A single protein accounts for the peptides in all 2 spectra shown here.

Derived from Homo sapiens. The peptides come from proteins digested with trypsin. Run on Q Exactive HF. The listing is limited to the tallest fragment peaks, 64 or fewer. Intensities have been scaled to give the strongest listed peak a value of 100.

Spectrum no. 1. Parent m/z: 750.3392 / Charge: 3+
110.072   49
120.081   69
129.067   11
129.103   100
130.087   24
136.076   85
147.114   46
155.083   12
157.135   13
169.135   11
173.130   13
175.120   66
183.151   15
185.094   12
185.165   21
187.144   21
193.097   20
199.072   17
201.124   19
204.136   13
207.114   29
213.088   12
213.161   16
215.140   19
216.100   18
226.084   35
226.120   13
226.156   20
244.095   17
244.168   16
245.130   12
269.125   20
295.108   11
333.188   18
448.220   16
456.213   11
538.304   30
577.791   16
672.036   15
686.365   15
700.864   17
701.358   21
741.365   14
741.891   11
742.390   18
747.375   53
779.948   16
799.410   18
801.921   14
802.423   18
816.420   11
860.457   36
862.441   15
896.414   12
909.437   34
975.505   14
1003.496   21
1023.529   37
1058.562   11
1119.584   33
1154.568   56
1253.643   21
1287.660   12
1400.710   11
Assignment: ENGGTENM[+15.9949]FVMYLGNKDASR
Estimated confidence: 0.99
Runners-up: -
Peak identities:
| m/z | ion |
|---|---|
| 175.12 | y1 |
| 333.19 | y3 |
| 448.22 | y4 |
| 747.38 | y7 |
| 860.46 | y8 |
| 1023.53 | y9 |
| 1154.57 | y10 |
| 577.79 | y10²⁺ |
| 1253.64 | y11 |
| 1400.71 | y12 |
| 700.86 | y12²⁺ |
| 244.10 | b2 |
| 245.13 | y2-NH3 |
| 226.08 | b2-H2O |
| 216.10 | a2 |
| 120.08 | imm. F |
| 136.08 | imm. Y |

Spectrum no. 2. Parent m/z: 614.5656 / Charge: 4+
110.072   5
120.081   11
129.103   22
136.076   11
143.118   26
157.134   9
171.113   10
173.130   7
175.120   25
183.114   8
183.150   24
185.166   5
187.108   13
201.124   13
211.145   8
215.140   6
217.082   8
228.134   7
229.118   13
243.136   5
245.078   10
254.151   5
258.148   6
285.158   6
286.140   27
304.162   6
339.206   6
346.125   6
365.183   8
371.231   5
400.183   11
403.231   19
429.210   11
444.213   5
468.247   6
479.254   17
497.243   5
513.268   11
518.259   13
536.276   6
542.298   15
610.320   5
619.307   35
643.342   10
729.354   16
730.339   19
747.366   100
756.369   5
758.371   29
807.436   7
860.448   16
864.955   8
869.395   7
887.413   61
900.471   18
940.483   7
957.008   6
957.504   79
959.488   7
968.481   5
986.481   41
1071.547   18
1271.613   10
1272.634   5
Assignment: KANDITDEVLDGLNPIQTDVER
Estimated confidence: 0.99
Runners-up: -
Peak identities:
| m/z | ion |
|---|---|
| 175.12 | y1 |
| 304.16 | y2 |
| 403.23 | y3 |
| 518.26 | y4 |
| 619.31 | y5 |
| 747.37 | y6 |
| 860.45 | y7 |
| 957.50 | y8 |
| 479.25 | y8²⁺ |
| 1071.55 | y9 |
| 536.28 | y9²⁺ |
| 429.21 | b4 |
| 542.30 | b5 |
| 643.34 | b6 |
| 758.37 | b7 |
| 887.41 | b8 |
| 444.21 | b8²⁺ |
| 986.48 | b9 |
| 1271.61 | b12 |
| 729.35 | y6-H2O |
| 730.34 | y6-NH3 |
| 365.18 | y6-H2O²⁺ |
| 940.48 | y8-NH3 |
| 183.11 | b2-NH3 |
| 869.40 | b8-H2O |
| 143.12 | internal-GL-CO |
| 171.11 | internal-GL |
| 183.15 | internal-PI-CO |
| 201.12 | internal-DI-CO |
| 211.15 | internal-PI |
| 215.14 | internal-IT |
| 217.08 | internal-TD |
| 228.13 | internal-LN |
| 229.12 | internal-DI |
| 245.08 | internal-DE |
| 285.16 | internal-GLN |
| 286.14 | internal-LDG |
| 339.21 | internal-PIQ |
| 346.13 | internal-TDE |
| 400.18 | internal-DGLN |

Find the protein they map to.
Laminin subunit alpha-3 (LAMA3, Q16787).